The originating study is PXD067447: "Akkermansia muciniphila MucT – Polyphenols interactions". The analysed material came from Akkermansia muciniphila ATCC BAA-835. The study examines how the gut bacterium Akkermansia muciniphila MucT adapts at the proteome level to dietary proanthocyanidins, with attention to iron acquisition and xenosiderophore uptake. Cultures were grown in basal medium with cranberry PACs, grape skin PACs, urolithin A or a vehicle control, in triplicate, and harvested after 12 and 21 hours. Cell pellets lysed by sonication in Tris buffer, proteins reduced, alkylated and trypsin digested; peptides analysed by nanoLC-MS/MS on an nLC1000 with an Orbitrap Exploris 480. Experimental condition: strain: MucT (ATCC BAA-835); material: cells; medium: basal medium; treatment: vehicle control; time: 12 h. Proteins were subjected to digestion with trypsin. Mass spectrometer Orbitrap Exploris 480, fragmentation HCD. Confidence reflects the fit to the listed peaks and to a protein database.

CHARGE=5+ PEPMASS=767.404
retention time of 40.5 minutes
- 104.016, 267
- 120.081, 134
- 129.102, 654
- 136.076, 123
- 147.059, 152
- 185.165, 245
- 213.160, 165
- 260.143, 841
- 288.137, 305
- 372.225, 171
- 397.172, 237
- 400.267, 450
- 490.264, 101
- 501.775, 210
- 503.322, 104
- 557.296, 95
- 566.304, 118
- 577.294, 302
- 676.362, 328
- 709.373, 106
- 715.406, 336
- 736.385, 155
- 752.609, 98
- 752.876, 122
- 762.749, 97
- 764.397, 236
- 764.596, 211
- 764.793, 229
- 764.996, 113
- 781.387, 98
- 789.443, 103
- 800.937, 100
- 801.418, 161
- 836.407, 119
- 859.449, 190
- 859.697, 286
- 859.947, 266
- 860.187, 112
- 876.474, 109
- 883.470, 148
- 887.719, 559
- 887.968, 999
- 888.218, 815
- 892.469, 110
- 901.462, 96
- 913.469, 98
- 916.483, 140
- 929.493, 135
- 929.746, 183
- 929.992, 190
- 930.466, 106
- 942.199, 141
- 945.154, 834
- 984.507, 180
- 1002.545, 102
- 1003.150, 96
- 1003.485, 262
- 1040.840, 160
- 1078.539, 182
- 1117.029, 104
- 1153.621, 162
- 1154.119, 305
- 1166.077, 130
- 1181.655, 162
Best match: LVNKSGKEQDIVLNMFKFDVPPSDPGTSLVSLSDR, high, 90%
PTMs: none
Molecular formula: C169H274N44O55S
Theoretical neutral mass: 3831.9717 Da
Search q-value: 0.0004
Protein match: Hyalurononglucosaminidase (Amuc_0052, B2ULA9)
Protein's organism: Akkermansia muciniphila
Observed mass: 3831.984 Da
Labelled peaks: 490.264 y4, 577.294 y5, 676.362 y6, 789.443 y7, 876.474 y8, 566.304 y11^2+, 764.397 y15^2+, 213.160 b2, 557.296 b15^3+, 736.385 b19^3+, 1153.621 b20^2+, 901.462 b24^3+, 859.449 y8-NH3, 185.165 a2, 120.081 Imm-F, 1154.119 b20^2+ M+1